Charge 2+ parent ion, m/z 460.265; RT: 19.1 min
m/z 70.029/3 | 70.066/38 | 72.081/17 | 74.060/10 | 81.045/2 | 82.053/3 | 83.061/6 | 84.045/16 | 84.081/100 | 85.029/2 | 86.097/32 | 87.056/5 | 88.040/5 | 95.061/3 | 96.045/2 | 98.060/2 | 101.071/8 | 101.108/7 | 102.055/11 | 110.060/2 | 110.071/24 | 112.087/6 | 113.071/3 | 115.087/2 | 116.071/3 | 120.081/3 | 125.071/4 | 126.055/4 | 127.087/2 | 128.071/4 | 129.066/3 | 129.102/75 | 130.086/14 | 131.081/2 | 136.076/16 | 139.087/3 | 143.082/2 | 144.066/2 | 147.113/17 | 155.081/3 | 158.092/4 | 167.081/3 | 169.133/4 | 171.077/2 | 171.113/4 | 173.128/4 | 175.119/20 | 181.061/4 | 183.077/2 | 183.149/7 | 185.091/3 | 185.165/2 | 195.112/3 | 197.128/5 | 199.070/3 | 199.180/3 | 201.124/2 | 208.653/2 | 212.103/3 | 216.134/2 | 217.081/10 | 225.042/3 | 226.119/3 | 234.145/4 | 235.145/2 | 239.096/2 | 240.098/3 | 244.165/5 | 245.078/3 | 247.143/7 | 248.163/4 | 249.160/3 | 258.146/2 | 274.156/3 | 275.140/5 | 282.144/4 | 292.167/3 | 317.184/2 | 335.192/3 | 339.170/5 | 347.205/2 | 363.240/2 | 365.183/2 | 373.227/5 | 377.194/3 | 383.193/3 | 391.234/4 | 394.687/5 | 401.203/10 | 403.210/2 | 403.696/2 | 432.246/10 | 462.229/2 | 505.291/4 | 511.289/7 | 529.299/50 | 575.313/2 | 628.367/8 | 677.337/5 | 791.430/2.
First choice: KYVPPSTK [0.99]
Modifications: none
Matched intensity: 55%
Bond coverage: 7 of 7
Protein's organism: Saccharomyces cerevisiae
Measured neutral mass: 918.515 Da
Stretches of unproven order: none
Fragment matches: 84.08: imm K-17; 129.10: y1-18; 529.30: y5; 70.07: imm P; 72.08: imm V; 147.11: y1; 136.08: imm Y; 130.09: y1-17; 74.06: imm T; 432.25: y4; 628.37: y6; 511.29: y5-18; 101.11: a1; 275.14: b2-17; 373.23: b3-18; 282.14: int. PPS; 248.16: y2; 391.23: b3; 383.19: int. PPST; 335.19: y3; 274.16: b2-18; 292.17: b2; 791.43: y7; 363.24: a3; 317.18: y3-18

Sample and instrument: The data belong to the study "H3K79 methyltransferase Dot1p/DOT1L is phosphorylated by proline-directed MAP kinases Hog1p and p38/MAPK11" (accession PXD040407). The sample under study is from Saccharomyces cerevisiae. The peptides come from proteins digested with trypsin. The data come from Q Exactive HF.